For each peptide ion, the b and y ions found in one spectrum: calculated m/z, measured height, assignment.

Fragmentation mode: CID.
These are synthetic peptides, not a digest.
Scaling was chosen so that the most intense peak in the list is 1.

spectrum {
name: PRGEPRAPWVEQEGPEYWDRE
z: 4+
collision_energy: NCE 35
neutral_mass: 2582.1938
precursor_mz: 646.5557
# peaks
303.1375|0.02 <y4(2+)>
304.1616|0.05 <y2>
382.7117|0.01 <b7(2+)>
384.6692|0.08 <y5(2+)>
419.1885|0.12 <y3>
425.8913|0.03 <b11(3+)>
431.2381|0.01 <b8(2+)>
440.2252|0.04 <b4>
468.5775|0.04 <b12(3+)>
497.7169|0.44 <y7(2+)>
511.5917|0.13 <b13(3+)>
524.2778|0.11 <b9(2+)>
526.2276|0.31 <y8(2+)>
530.5988|0.22 <b14(3+)>
537.2780|0.02 <b5>
562.9498|0.04 <b15(3+)>
573.8120|0.20 <b10(2+)>
590.7489|0.06 <y9(2+)>
605.2678|0.38 <y4>
605.9639|0.66 <b16(3+)>
638.3333|0.28 <b11(2+)>
654.7782|0.05 <y10(2+)>
660.3184|0.24 <b17(3+)>
682.9817|0.04 <y16(3+)>
693.3791|0.04 <b6>
702.3625|0.19 <b12(2+)>
715.3326|0.05 <y17(3+)>
719.2995|0.04 <y11(2+)>
722.3448|0.19 <b18(3+)>
758.3468|0.04 <y18(3+)>
760.6871|0.10 <b19(3+)>
764.4162|0.03 <b7>
766.8839|0.57 <b13(2+)>
768.3311|0.44 <y5>
777.3539|0.01 <y19(3+)>
795.3946|1.00 <b14(2+)>
812.7208|0.73 <b20(3+)>
829.3876|0.03 <y20(3+)>
861.4689|0.03 <b8>
861.8734|0.02 <y13(2+)>
897.3737|0.05 <y6>
908.4423|0.40 <b16(2+)>
910.3997|0.07 <y14(2+)>
989.9739|0.13 <b17(2+)>
994.4265|0.12 <y7>
1051.4480|0.09 <y8>
1180.4906|0.02 <y9>
}